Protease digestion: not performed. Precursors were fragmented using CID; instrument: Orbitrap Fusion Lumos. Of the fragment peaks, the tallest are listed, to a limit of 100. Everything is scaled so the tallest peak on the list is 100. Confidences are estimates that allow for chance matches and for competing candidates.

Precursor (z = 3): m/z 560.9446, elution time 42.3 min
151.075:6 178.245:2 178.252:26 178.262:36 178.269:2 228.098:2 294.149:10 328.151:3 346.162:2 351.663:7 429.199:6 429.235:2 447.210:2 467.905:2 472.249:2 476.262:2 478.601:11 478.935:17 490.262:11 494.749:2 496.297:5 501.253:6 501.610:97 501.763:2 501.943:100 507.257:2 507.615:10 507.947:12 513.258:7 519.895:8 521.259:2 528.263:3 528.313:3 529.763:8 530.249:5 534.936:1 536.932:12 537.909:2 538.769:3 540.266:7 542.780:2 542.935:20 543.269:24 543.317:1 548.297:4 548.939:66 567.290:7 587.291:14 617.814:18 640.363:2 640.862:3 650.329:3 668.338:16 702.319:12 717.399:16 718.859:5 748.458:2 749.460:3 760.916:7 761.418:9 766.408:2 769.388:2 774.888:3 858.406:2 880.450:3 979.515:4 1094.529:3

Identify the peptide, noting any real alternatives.
(ac)-TTTTTFKGVDPNSRN
Match confidence: 0.99

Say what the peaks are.
y11++ 617.814
y12++ 668.338
y5 587.291
y6 702.319
b9++ 490.262
y5++ 294.149
y10++ 567.290
y14+++ 513.258
y6++ 351.663
b4-H2O 429.199
b5-H2O 530.249
y13++ 718.859
b9 979.515
b10 1094.529
b3-H2O 328.151
b8 880.450
b10-H2O++ 538.769
b14++ 774.888
b4 447.210
y8 858.406
b3 346.162
y14++ 769.388